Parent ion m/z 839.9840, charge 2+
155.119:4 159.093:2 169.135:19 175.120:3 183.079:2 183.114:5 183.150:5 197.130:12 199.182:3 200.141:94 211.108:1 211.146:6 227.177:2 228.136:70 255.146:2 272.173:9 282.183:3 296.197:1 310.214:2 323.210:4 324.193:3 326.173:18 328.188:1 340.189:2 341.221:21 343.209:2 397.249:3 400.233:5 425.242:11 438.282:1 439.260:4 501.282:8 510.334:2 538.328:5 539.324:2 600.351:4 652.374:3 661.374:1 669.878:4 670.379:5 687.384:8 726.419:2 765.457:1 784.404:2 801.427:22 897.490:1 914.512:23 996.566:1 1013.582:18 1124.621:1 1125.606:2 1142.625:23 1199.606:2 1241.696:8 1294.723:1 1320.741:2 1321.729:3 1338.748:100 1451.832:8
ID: NILPVEVLNSVTGAPR
P(correct): 0.99
Elemental formula: C74H127N21O23 | Theoretical neutral mass: 1677.9414 Da | Error: +7.2 ppm | Intensity explained: 95% | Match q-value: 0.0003 | Protein match: Protein sleepless (A0A8R1WQX7)
Annotation: 169.135 = internal PV-CO, 175.120 = y1, 183.150 = internal LP-CO, 197.130 = internal PV, 199.182 = internal IL-CO, 200.141 = a2, 211.108 = b2-NH3, 211.146 = internal LP, 227.177 = internal IL, 228.136 = b2, 255.146 = y2-NH3, 272.173 = y2, 310.214 = internal LPV, 323.210 = b3-H2O, 324.193 = b3-NH3, 326.173 = internal PVE, 328.188 = internal VEV, 341.221 = b3, 343.209 = y3, 400.233 = y4, 425.242 = internal PVEV, 439.260 = internal LPVE, 501.282 = y5, 538.328 = internal PVEVL, 600.351 = y6, 652.374 = internal PVEVLN, 669.878 = y13++, 670.379 = y13++ isotope, 687.384 = y7, 726.419 = y14++, 765.457 = b7, 784.404 = y8-NH3, 801.427 = y8, 897.490 = y9-NH3, 914.512 = y9, 1013.582 = y10, 1124.621 = y11-H2O, 1125.606 = y11-NH3, 1142.625 = y11, 1241.696 = y12, 1320.741 = y13-H2O, 1321.729 = y13-NH3, 1338.748 = y13, 1451.832 = y14

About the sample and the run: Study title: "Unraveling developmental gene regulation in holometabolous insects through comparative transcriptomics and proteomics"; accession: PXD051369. The sample under study is from Bombyx mori. The sample: material: whole animal; time: egg, freshly laid (white); stage: egg. Enzyme: trypsin. The instrument in this experiment was Orbitrap Exploris 480; ions were fragmented by HCD.